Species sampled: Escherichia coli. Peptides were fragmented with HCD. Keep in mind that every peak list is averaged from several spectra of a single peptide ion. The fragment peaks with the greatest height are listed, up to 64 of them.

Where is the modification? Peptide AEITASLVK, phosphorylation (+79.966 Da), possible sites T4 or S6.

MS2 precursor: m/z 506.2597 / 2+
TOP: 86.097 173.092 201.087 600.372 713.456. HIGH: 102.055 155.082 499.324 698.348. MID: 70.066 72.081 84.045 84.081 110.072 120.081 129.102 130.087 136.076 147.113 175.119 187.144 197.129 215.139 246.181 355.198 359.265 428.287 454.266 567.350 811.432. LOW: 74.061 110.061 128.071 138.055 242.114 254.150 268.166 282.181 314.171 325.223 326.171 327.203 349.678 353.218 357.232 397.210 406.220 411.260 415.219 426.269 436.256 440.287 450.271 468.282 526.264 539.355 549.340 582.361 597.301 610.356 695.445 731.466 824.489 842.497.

Placement on S6 fits b4 at 415.219, y4 at 526.264 and y5 at 597.301; placement on T4 does not. So it is S6: AEITAS(+79.97)LVK.

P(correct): 99%
Fragment matches: 147.113 (y1); 246.181 (y2); 359.265 (y3); 526.264 (y4); 597.301 (y5); 698.348 (y6); 349.678 (y6++); 811.432 (y7); 406.220 (y7++); 201.087 (b2); 314.171 (b3); 415.219 (b4); 129.102 (y1-H2O); 130.087 (y1-NH3); 428.287 (y4-H3PO4); 499.324 (y5-H3PO4); 600.372 (y6-H3PO4); 713.456 (y7-H3PO4); 357.232 (y7-H3PO4++); 842.497 (y8-H3PO4); 397.210 (b4-H2O); 173.092 (a2); 187.144 (int(IT-CO)); 197.129 (int(IT-H2O)); 215.139 (int(IT)); 72.081 (imm. V); 74.061 (imm. T); 84.045 (imm. E-H2O); 84.081 (imm. K-NH3); 86.097 (imm. L/I); 102.055 (imm. E)